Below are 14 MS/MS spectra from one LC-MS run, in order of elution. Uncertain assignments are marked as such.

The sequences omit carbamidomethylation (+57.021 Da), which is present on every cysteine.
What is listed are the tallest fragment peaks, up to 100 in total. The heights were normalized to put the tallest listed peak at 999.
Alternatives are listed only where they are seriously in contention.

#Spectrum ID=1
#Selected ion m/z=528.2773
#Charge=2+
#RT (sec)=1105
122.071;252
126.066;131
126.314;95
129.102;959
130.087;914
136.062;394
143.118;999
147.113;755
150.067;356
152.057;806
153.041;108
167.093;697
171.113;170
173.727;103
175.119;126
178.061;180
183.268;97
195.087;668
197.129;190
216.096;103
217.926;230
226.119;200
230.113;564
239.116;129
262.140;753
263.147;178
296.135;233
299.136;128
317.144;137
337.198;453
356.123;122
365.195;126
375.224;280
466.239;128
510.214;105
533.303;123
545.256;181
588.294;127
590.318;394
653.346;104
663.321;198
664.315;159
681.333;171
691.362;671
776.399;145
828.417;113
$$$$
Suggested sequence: GLGHTGGTLDK
Chance of being right: 0.99
Close rivals: nothing close
Mass error: -0.6 ppm
Stretches of unproven order: G1-L2, G6-T8
Interpreted peaks:
| m/z | ion |
|---|---|
| 147.113 | y1 |
| 262.140 | y2 |
| 375.224 | y3 |
| 590.318 | y6 |
| 691.362 | y7 |
| 828.417 | y8 |
| 171.113 | b2 |
| 365.195 | b4 |
| 466.239 | b5 |
| 681.333 | b8 |
| 129.102 | y1-H2O |
| 130.087 | y1-NH3 |
| 663.321 | b8-H2O |
| 776.399 | b9-H2O |
| 143.118 | a2 |
| 337.198 | a4 |
| 167.093 | internal GH-CO |
| 195.087 | internal GH |
| 216.096 | internal TGG |
| 239.116 | internal HT |
| 296.135 | internal GHT |
| 317.144 | internal TGGT |

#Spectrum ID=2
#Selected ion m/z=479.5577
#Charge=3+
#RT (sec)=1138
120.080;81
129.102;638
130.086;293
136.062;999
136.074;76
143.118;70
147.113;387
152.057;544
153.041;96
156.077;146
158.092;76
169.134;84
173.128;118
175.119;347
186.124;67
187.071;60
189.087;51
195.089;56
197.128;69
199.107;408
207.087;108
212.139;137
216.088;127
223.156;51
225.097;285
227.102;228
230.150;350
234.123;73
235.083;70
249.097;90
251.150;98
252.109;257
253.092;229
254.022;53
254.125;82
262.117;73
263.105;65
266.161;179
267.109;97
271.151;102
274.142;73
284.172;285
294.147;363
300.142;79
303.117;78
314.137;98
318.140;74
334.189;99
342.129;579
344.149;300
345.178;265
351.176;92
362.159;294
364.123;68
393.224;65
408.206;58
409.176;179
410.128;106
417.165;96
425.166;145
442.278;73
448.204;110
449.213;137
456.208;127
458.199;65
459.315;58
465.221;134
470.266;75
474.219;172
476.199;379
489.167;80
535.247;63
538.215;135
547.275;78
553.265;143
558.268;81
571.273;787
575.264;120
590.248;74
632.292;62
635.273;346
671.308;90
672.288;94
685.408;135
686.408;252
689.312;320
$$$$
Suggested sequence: SHHNVGGLPEDM[Oxidation]K
Chance of being right: 0.99
Close rivals: nothing close
Mass error: -0.1 ppm
Stretches of unproven order: S1-H2
Interpreted peaks:
| m/z | ion |
|---|---|
| 147.113 | y1 |
| 294.147 | y2 |
| 409.176 | y3 |
| 538.215 | y4 |
| 635.273 | y5 |
| 318.140 | y5²⁺ |
| 225.097 | b2 |
| 362.159 | b3 |
| 476.199 | b4 |
| 575.264 | b5 |
| 632.292 | b6 |
| 689.312 | b7 |
| 129.102 | y1-H2O |
| 130.086 | y1-NH3 |
| 230.150 | y2-CH4SO |
| 345.178 | y3-CH4SO |
| 474.219 | y4-CH4SO |
| 571.273 | y5-CH4SO |
| 207.087 | b2-H2O |
| 344.149 | b3-H2O |
| 458.199 | b4-H2O |
| 671.308 | b7-H2O |
| 672.288 | b7-NH3 |
| 448.204 | a4 |
| 547.275 | a5 |
| 342.129 | internal PED |
| 351.176 | internal HNV |
| 489.167 | internal PEDM[Oxidation] |

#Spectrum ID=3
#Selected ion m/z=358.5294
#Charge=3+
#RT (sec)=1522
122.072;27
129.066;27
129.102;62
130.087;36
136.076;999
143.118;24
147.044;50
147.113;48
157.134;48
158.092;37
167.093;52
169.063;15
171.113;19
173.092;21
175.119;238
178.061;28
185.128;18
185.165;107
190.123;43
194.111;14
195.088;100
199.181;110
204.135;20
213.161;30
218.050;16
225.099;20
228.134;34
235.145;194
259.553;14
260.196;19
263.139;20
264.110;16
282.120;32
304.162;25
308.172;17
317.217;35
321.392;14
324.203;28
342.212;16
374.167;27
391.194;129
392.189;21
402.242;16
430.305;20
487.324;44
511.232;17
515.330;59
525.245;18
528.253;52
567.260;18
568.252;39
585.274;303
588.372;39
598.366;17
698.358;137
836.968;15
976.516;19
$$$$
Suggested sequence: YVIIGHSER
Chance of being right: 0.99
Close rivals: nothing close
Mass error: -0.2 ppm
Stretches of unproven order: Y1-V2
Interpreted peaks:
| m/z | ion |
|---|---|
| 175.119 | y1 |
| 304.162 | y2 |
| 391.194 | y3 |
| 528.253 | y4 |
| 585.274 | y5 |
| 698.358 | y6 |
| 263.139 | b2 |
| 158.092 | y1-NH3 |
| 374.167 | y3-NH3 |
| 567.260 | y5-H2O |
| 568.252 | y5-NH3 |
| 235.145 | a2 |
| 143.118 | internal IG-CO |
| 167.093 | internal GH-CO |
| 171.113 | internal IG |
| 185.165 | internal VI-CO |
| 195.088 | internal GH |
| 213.161 | internal VI |
| 225.099 | internal HS |
| 264.110 | internal GHS-H2O |
| 282.120 | internal GHS |
| 308.172 | internal IGH |
| 136.076 | Imm-Y |
Likely interfering peptide: GATGLGLK, 2+, precursor 358.72. Ions: b2 129.066, y1 147.113, y2 260.196, y3 317.217, y4 430.305, y5 487.324, y6 588.372

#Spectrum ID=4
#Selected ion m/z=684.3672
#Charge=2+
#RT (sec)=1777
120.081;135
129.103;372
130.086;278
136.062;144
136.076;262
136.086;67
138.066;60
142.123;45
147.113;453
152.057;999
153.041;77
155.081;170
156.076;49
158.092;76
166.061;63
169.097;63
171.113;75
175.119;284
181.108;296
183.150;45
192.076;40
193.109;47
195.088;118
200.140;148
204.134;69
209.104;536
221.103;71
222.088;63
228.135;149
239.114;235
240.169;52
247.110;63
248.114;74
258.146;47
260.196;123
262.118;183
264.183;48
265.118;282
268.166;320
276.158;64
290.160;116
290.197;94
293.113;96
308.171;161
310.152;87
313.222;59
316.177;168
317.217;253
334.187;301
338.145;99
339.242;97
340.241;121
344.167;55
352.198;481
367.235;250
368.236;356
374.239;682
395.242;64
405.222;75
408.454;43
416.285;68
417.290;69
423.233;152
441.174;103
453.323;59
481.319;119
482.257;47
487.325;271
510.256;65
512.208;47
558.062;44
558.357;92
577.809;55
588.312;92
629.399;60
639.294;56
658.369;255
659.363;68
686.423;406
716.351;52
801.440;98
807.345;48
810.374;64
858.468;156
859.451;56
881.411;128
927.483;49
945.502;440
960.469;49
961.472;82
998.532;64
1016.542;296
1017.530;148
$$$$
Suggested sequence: AHSQLSADAILNK
Chance of being right: 0.85
Close rivals: nothing close
Mass error: -0.5 ppm
Stretches of unproven order: A1-H2, S3-D8, L11-N12
Interpreted peaks:
| m/z | ion |
|---|---|
| 147.113 | y1 |
| 374.239 | y3 |
| 487.325 | y4 |
| 558.357 | y5 |
| 209.104 | b2 |
| 810.374 | b8 |
| 881.411 | b9 |
| 129.103 | y1-H2O |
| 130.086 | y1-NH3 |
| 181.108 | a2 |

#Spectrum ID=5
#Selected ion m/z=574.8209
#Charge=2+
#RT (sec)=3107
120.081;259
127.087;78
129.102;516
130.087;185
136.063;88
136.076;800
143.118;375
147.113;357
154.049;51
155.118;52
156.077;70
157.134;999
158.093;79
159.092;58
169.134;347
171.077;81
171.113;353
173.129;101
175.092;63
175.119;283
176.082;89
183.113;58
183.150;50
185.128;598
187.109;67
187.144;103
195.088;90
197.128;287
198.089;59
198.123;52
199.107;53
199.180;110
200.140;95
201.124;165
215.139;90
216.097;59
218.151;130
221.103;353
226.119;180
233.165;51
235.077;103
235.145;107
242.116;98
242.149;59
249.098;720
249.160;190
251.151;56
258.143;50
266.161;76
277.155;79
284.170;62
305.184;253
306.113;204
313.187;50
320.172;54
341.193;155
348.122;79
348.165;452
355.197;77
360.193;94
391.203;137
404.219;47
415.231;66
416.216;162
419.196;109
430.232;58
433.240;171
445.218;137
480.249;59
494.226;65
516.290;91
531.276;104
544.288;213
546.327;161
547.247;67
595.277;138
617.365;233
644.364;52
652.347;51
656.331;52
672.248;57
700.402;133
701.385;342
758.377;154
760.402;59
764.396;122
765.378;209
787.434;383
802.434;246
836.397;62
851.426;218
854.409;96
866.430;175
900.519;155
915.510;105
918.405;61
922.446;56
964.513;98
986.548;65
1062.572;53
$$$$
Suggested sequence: ALLSM[Oxidation]AIQSAK
Chance of being right: 0.99
Close rivals: nothing close
Mass error: +0.1 ppm
Stretches of unproven order: A1-L2
Interpreted peaks:
| m/z | ion |
|---|---|
| 147.113 | y1 |
| 218.151 | y2 |
| 305.184 | y3 |
| 433.240 | y4 |
| 546.327 | y5 |
| 617.365 | y6 |
| 764.396 | y7 |
| 851.426 | y8 |
| 964.513 | y9 |
| 185.128 | b2 |
| 129.102 | y1-H2O |
| 130.087 | y1-NH3 |
| 200.140 | y2-H2O |
| 201.124 | y2-NH3 |
| 415.231 | y4-H2O |
| 416.216 | y4-NH3 |
| 700.402 | y7-CH4SO |
| 787.434 | y8-CH4SO |
| 900.519 | y9-CH4SO |
| 157.134 | a2 |
| 306.113 | internal SM[Oxidation]A |
| 313.187 | internal AIQ |
| 419.196 | internal LSM[Oxidation]A |
Likely interfering peptide: VALTGLTM[Oxidation]AEK, 2+, precursor 575.31. Ions: b2 171.113, y4 494.226, y5 595.277, y7 765.378, y8 866.430

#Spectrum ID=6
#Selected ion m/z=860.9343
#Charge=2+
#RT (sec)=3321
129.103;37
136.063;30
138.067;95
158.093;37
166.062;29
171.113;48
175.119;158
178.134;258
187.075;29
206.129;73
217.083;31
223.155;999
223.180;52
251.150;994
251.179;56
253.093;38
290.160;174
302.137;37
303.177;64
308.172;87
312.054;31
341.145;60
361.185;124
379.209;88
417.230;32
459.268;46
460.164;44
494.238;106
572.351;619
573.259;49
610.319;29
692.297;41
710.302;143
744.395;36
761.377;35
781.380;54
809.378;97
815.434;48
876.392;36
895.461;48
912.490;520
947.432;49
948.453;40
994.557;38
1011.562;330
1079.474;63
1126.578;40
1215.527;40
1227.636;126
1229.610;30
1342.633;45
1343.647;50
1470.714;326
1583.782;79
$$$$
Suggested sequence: HLGADTDVPAGDIGVGAR
Chance of being right: 0.99
Close rivals: nothing close
Mass error: +0.0 ppm
Stretches of unproven order: G11-D12, G14-V15, G16-A17
Interpreted peaks:
| m/z | ion |
|---|---|
| 175.119 | y1 |
| 303.177 | y3 |
| 459.268 | y5 |
| 572.351 | y6 |
| 744.395 | y8 |
| 815.434 | y9 |
| 912.490 | y10 |
| 1011.562 | y11 |
| 1126.578 | y12 |
| 1227.636 | y13 |
| 1470.714 | y16 |
| 1583.782 | y17 |
| 251.150 | b2 |
| 308.172 | b3 |
| 379.209 | b4 |
| 494.238 | b5 |
| 710.302 | b7 |
| 809.378 | b8 |
| 158.093 | y1-NH3 |
| 895.461 | y10-NH3 |
| 290.160 | b3-H2O |
| 692.297 | b7-H2O |
| 223.155 | a2 |
| 781.380 | a8 |
| 171.113 | internal LG |
| 217.083 | internal DT |
| 341.145 | internal PAGD |

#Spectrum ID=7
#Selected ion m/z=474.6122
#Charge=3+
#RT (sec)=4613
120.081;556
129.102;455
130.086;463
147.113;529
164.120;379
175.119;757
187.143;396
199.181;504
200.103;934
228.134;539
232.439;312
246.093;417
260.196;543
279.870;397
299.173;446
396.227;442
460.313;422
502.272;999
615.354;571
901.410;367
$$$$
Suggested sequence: AQVLPANLIQAQR
Chance of being right: 0.90
Close rivals: nothing close
Mass error: -0.2 ppm
Stretches of unproven order: A1-Q2, L4-L8, Q10-Q12
Interpreted peaks:
| m/z | ion |
|---|---|
| 175.119 | y1 |
| 502.272 | y4 |
| 615.354 | y5 |
| 200.103 | b2 |
| 299.173 | b3 |

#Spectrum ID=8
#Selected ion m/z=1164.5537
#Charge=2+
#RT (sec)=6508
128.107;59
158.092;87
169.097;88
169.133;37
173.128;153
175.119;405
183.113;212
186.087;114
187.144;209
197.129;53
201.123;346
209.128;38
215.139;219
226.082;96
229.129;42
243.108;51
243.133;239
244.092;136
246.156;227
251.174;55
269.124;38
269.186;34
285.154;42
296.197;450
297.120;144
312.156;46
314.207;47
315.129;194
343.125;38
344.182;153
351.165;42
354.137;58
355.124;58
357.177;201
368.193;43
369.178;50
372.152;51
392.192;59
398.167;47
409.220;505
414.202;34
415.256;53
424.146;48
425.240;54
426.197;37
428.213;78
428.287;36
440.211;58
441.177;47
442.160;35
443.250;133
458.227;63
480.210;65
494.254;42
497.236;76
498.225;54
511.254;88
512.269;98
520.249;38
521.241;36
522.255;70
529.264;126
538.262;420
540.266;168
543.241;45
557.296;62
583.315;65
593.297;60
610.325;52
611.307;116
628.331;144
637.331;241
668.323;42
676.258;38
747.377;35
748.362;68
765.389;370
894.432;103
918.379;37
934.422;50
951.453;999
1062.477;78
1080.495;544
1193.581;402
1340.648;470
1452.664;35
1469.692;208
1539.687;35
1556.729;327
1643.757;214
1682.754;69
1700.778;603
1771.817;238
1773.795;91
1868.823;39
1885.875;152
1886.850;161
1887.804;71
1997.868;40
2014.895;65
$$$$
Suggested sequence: VTIENAGSSEFLEGEQVEYAR
Chance of being right: 0.99
Close rivals: nothing close
Mass error: +0.5 ppm
Stretches of unproven order: V1-T2
Interpreted peaks:
| m/z | ion |
|---|---|
| 175.119 | y1 |
| 246.156 | y2 |
| 409.220 | y3 |
| 538.262 | y4 |
| 637.331 | y5 |
| 765.389 | y6 |
| 894.432 | y7 |
| 951.453 | y8 |
| 1080.495 | y9 |
| 1193.581 | y10 |
| 1340.648 | y11 |
| 1469.692 | y12 |
| 1556.729 | y13 |
| 1643.757 | y14 |
| 1700.778 | y15 |
| 1771.817 | y16 |
| 2014.895 | y18 |
| 201.123 | b2 |
| 314.207 | b3 |
| 443.250 | b4 |
| 557.296 | b5 |
| 628.331 | b6 |
| 158.092 | y1-NH3 |
| 229.129 | y2-NH3 |
| 392.192 | y3-NH3 |
| 520.249 | y4-H2O |
| 521.241 | y4-NH3 |
| 747.377 | y6-H2O |
| 748.362 | y6-NH3 |
| 934.422 | y8-NH3 |
| 1062.477 | y9-H2O |
| 1452.664 | y12-NH3 |
| 1539.687 | y13-NH3 |
| 1682.754 | y15-H2O |
| 1868.823 | y17-NH3 |
| 1997.868 | y18-NH3 |
| 183.113 | b2-H2O |
| 296.197 | b3-H2O |
| 425.240 | b4-H2O |
| 540.266 | b5-NH3 |
| 610.325 | b6-H2O |
| 611.307 | b6-NH3 |
| 668.323 | b7-NH3 |
| 173.128 | a2 |
| 415.256 | a4 |
| 186.087 | internal NA |
| 187.144 | internal TI-CO |
| 197.129 | internal TI-H2O |
| 215.139 | internal TI |
| 226.082 | internal EN-H2O |
| 243.108 | internal NAG |
| 243.133 | internal IE |
| 244.092 | internal EN |
| 297.120 | internal ENA-H2O |
| 315.129 | internal ENA |
| 344.182 | internal TIE |
| 357.177 | internal IEN |
| 372.152 | internal ENAG |
| 414.202 | internal GEQV |
| 428.213 | internal IENA |
| 458.227 | internal TIEN |

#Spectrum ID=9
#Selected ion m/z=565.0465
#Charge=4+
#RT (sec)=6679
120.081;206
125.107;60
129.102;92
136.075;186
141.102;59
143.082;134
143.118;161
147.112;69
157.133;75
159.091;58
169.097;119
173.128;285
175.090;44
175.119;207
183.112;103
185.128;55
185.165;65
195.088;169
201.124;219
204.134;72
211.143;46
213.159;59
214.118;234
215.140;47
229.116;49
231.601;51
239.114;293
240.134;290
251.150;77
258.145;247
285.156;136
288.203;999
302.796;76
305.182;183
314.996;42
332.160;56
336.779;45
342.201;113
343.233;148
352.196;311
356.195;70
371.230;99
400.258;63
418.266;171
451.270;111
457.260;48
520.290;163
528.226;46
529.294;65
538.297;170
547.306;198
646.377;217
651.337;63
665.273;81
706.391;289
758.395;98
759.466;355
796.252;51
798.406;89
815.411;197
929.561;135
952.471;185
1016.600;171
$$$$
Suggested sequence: THLVSPAMAAAAAIHGHFADIR
Chance of being right: 0.90
Close rivals: nothing close
Mass error: -0.8 ppm
Stretches of unproven order: T1-H2, P6-A7, M8-I14, H17-D20
Interpreted peaks:
| m/z | ion |
|---|---|
| 175.119 | y1 |
| 288.203 | y2 |
| 758.395 | y6 |
| 815.411 | y7 |
| 952.471 | y8 |
| 239.114 | b2 |
| 352.196 | b3 |
| 451.270 | b4 |
| 538.297 | b5 |
| 706.391 | b7 |
| 520.290 | b5-H2O |
| 214.118 | internal AAA |
| 285.156 | internal AAAA |
| 120.081 | Imm-F |

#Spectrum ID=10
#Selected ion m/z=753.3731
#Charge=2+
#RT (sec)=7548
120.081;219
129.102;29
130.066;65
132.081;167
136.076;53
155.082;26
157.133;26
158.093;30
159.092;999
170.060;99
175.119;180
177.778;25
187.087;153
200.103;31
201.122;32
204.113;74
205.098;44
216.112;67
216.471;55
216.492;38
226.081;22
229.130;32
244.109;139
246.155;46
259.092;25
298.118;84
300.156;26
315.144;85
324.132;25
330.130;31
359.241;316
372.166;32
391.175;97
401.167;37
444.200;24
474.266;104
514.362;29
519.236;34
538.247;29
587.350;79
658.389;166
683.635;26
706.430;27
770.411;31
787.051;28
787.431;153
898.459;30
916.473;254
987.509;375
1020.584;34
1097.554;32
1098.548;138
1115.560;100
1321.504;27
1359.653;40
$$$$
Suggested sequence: FGWQAEEAIDIAR
Chance of being right: 0.99
Close rivals: nothing close
Mass error: +0.4 ppm
Stretches of unproven order: F1-G2
Interpreted peaks:
| m/z | ion |
|---|---|
| 175.119 | y1 |
| 246.155 | y2 |
| 359.241 | y3 |
| 474.266 | y4 |
| 587.350 | y5 |
| 658.389 | y6 |
| 787.431 | y7 |
| 916.473 | y8 |
| 987.509 | y9 |
| 1115.560 | y10 |
| 205.098 | b2 |
| 391.175 | b3 |
| 519.236 | b4 |
| 158.093 | y1-NH3 |
| 229.130 | y2-NH3 |
| 770.411 | y7-NH3 |
| 898.459 | y8-H2O |
| 1097.554 | y10-H2O |
| 1098.548 | y10-NH3 |
| 187.087 | b2-H2O |
| 200.103 | internal QA |
| 216.112 | internal GW-CO |
| 244.109 | internal GW |
| 259.092 | internal EE |
| 300.156 | internal AID |
| 315.144 | internal WQ |
| 330.130 | internal AEE |
| 372.166 | internal GWQ |
| 401.167 | internal AEEA |
| 120.081 | Imm-F |
| 159.092 | Imm-W |

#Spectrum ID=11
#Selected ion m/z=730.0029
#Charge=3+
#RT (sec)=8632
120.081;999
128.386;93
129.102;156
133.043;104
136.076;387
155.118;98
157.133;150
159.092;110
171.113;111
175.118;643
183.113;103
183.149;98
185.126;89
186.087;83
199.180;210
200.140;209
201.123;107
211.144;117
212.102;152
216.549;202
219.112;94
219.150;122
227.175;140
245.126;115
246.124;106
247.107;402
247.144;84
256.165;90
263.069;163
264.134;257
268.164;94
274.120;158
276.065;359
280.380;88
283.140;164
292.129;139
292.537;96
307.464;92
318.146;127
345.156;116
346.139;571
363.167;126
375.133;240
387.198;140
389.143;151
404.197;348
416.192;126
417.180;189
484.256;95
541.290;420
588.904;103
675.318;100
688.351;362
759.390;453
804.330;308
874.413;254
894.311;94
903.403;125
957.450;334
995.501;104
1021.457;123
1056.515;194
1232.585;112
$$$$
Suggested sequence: QYAALCDVFVM[Oxidation]DAFGTAHR
Chance of being right: 0.99
Close rivals: nothing close
Mass error: -0.4 ppm
Stretches of unproven order: Q1-Y2, A4-V10, T16-H18
Interpreted peaks:
| m/z | ion |
|---|---|
| 175.118 | y1 |
| 484.256 | y4 |
| 541.290 | y5 |
| 688.351 | y6 |
| 759.390 | y7 |
| 874.413 | y8 |
| 1021.457 | y9 |
| 292.129 | b2 |
| 363.167 | b3 |
| 957.450 | y9-CH4SO |
| 1056.515 | y10-CH4SO |
| 675.318 | y12-NH3²⁺ |
| 274.120 | b2-H2O |
| 345.156 | b3-H2O |
| 346.139 | b3-NH3 |
| 416.192 | b4-H2O |
| 417.180 | b4-NH3 |
| 804.330 | b7-H2O |
| 903.403 | b8-H2O |
| 264.134 | a2 |
| 157.133 | internal AL-CO |
| 185.126 | internal AL |
| 219.112 | internal AF |
| 219.150 | internal VF-CO |
| 247.144 | internal VF |
| 256.165 | internal AAL |
| 263.069 | internal M[Oxidation]D |
| 276.065 | internal CD |
| 375.133 | internal CDV |
| 120.081 | Imm-F |
| 133.043 | Imm-C(cam) |
| 136.076 | Imm-Y |

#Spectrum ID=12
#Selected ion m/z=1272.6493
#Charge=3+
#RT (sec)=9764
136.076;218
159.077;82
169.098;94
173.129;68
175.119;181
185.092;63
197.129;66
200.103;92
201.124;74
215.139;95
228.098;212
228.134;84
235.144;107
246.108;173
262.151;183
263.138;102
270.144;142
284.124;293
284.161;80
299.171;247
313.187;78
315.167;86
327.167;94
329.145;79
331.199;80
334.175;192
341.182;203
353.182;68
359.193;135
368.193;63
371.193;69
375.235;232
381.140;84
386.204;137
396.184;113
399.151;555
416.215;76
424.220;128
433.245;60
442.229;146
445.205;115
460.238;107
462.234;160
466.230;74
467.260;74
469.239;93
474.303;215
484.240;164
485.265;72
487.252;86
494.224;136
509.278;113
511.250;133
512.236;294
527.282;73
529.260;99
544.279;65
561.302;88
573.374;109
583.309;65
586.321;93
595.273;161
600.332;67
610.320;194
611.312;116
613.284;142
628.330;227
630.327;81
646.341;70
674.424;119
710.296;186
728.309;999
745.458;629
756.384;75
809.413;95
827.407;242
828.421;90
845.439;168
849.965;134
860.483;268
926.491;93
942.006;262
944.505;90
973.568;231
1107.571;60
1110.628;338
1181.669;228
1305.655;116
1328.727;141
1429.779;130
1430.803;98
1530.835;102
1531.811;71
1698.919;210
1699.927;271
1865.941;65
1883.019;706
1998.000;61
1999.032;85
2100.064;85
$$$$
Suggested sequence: TGSITSVQAVYVPADDLTDPSPATTFAHLDATVVLSR
Chance of being right: 0.99
Close rivals: nothing close
Mass error: -0.1 ppm
Stretches of unproven order: T1-G2, S6-V7, Q8-A9, P13-D19, P20-S21, P22-A23
Interpreted peaks:
| m/z | ion |
|---|---|
| 175.119 | y1 |
| 262.151 | y2 |
| 375.235 | y3 |
| 474.303 | y4 |
| 573.374 | y5 |
| 674.424 | y6 |
| 745.458 | y7 |
| 860.483 | y8 |
| 973.568 | y9 |
| 1110.628 | y10 |
| 1181.669 | y11 |
| 1328.727 | y12 |
| 1429.779 | y13 |
| 1530.835 | y14 |
| 1698.919 | y16 |
| 849.965 | y16²⁺ |
| 1883.019 | y18 |
| 942.006 | y18²⁺ |
| 1305.655 | y25²⁺ |
| 159.077 | b2 |
| 246.108 | b3 |
| 359.193 | b4 |
| 460.238 | b5 |
| 646.341 | b7 |
| 845.439 | b9 |
| 944.505 | b10 |
| 1107.571 | b11 |
| 228.098 | b3-H2O |
| 341.182 | b4-H2O |
| 442.229 | b5-H2O |
| 529.260 | b6-H2O |
| 628.330 | b7-H2O |
| 756.384 | b8-H2O |
| 926.491 | b10-H2O |
| 331.199 | a4 |
| 169.098 | internal PA |
| 173.129 | internal SI-CO |
| 185.092 | internal PS |
| 197.129 | internal VP |
| 200.103 | internal QA |
| 201.124 | internal SI |
| 215.139 | internal IT |
| 228.134 | internal VQ |
| 235.144 | internal VY-CO |
| 263.138 | internal VY |
| 270.144 | internal PAT |
| 284.124 | internal PAD |
| 299.171 | internal VQA |
| 315.167 | internal SVQ |
| 334.175 | internal AVY |
| 353.182 | internal PSPA |
| 371.193 | internal PATT |
| 386.204 | internal SVQA |
| 399.151 | internal PADD |
| 416.215 | internal TSVQ |
| 433.245 | internal AVYV |
| 462.234 | internal QAVY |
| 512.236 | internal PADDL |
| 613.284 | internal PADDLT |
| 136.076 | Imm-Y |
| 1699.927 | y16+i |

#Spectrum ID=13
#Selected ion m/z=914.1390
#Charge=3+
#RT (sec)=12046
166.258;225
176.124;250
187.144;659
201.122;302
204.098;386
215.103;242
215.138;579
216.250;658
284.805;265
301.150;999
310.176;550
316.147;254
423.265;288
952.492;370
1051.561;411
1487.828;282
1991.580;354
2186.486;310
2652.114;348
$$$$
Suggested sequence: TLDDIMAIADILTGM[Oxidation]VVDVSDLLYK
Chance of being right: 0.30
Close rivals: TLDDIM[Oxidation]AIADILTGMVVDVSDLLYK (0.30)
Interpreted peaks for the first candidate:
| m/z | ion |
|---|---|
| 310.176 | y2 |
| 423.265 | y3 |
| 952.492 | y8 |
| 1051.561 | y9 |
| 215.138 | b2 |
| 187.144 | a2 |
| 316.147 | internal SDL |

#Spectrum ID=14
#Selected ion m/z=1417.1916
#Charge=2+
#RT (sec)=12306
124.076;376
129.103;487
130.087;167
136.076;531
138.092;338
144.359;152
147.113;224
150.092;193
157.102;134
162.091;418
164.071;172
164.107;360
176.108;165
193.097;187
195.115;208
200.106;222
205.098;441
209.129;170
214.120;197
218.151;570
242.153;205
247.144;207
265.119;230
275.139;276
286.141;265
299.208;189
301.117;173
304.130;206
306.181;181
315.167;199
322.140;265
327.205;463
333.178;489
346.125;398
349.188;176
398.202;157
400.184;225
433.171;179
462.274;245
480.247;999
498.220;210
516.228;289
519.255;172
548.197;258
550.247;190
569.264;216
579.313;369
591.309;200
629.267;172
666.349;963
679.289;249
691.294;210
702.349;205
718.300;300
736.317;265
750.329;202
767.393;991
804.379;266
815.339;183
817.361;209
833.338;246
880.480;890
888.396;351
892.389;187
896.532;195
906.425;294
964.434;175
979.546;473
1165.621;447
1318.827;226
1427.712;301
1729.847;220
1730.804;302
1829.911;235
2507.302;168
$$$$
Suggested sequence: GVLGYTEDAVVSTDFNGEVLTSVFDAK
Chance of being right: 0.99
Close rivals: nothing close
Mass error: -0.7 ppm
Stretches of unproven order: G1-G4, Y5-T6, E7-A9, S12-N16, G17-E18
Interpreted peaks:
| m/z | ion |
|---|---|
| 147.113 | y1 |
| 218.151 | y2 |
| 333.178 | y3 |
| 480.247 | y4 |
| 579.313 | y5 |
| 666.349 | y6 |
| 767.393 | y7 |
| 880.480 | y8 |
| 979.546 | y9 |
| 1165.621 | y11 |
| 1729.847 | y16 |
| 327.205 | b4 |
| 591.309 | b6 |
| 906.425 | b9 |
| 130.087 | y1-NH3 |
| 315.167 | y3-H2O |
| 702.349 | b7-H2O |
| 817.361 | b8-H2O |
| 129.103 | a2 |
| 299.208 | a4 |
| 247.144 | internal VF |
| 265.119 | internal YT |
| 286.141 | internal DAV |
| 301.117 | internal NGE |
| 304.130 | internal GYT-H2O |
| 322.140 | internal GYT |
| 346.125 | internal TED |
| 400.184 | internal NGEV |
| 136.076 | Imm-Y |

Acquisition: Species listed for the study: Candida albicans and Proteus mirabilis HI4320. The study asks why coinfection of enterocytes with Candida albicans and Proteus mirabilis causes more host cell damage than either microbe alone. For proteomics, P. mirabilis was grown in plain cell culture medium (KBM) or in Candida-conditioned KBM (CCM) for 5 h. Bacterial pellets (proteome) and supernatants (secretome) were analysed to compare hemolysin HpmA abundance. Recorded for this sample: strain: HI4320; medium: KBM cell culture medium; treatment: none (unconditioned medium); time: 5 h. Digestion protease: trypsin. What were the spectra measured on? Q Exactive HF.